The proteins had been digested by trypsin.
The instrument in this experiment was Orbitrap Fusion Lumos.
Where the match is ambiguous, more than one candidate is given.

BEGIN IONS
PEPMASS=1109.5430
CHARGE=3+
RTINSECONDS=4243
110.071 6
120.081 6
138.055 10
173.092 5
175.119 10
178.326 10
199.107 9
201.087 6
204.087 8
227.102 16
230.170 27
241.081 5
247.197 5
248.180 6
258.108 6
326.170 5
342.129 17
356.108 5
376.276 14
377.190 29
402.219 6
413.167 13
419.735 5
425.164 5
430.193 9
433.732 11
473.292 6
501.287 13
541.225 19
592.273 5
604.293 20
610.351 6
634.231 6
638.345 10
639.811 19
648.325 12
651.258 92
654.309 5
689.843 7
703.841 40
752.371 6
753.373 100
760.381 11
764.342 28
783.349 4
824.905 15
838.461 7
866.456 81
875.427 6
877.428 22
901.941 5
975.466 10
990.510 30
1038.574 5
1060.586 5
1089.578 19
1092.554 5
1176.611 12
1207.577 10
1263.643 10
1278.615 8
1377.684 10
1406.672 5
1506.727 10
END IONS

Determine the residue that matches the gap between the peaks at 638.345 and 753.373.
The residue matching the gap of 115.028 is aspartate (D), residue mass 115.027.

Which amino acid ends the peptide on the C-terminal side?
The residue is arginine (R).

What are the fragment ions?
175.119 is y1 +R | 425.164 is y3 +C(mmts)T | 651.258 is y5 +PE | 764.342 is y6 +I | 877.428 is y7 +I | 990.510 is y8 +I | 1089.578 is y9 +V | 1176.611 is y10 +S | 1263.643 is y11 +S | 1377.684 is y12 +N | 1506.727 is y13 +E | 402.219 is b2 +(tmt)-DG | 501.287 is b3 +V | 638.345 is b4 +H | 753.373 is b5 +D | 377.190 is b5(2+) | 866.456 is b6 +I | 433.732 is b6(2+) | 1092.554 is b8 +PE | 1207.577 is b9 +D | 604.293 is b9(2+) | 1278.615 is b10 +A | 639.811 is b10(2+) | 1406.672 is b11 +Q | 703.841 is b11(2+) | 760.381 is b12(2+) +L | 824.905 is b13(2+) +E | 875.427 is b14(2+) +T | 975.466 is b16(2+) +AE | 634.231 is y5-NH3 | 901.941 is b15-H2O(2+) | 473.292 is a3 | 610.351 is a4 | 838.461 is a6 | 173.092 is TA internal | 199.107 is PE-CO internal | 201.087 is AE internal | 227.102 is PE internal | 326.170 is DIP internal | 342.129 is PED internal | 413.167 is PEDA internal | 541.225 is PEDAQ internal | 654.309 is PEDAQL internal | 110.071 is H immonium | 230.170 is intact tag

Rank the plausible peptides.
(tmt)-DGVHDIPEDAQLETAENSSVIIIPEC(mmts)TR
Confidence: 99%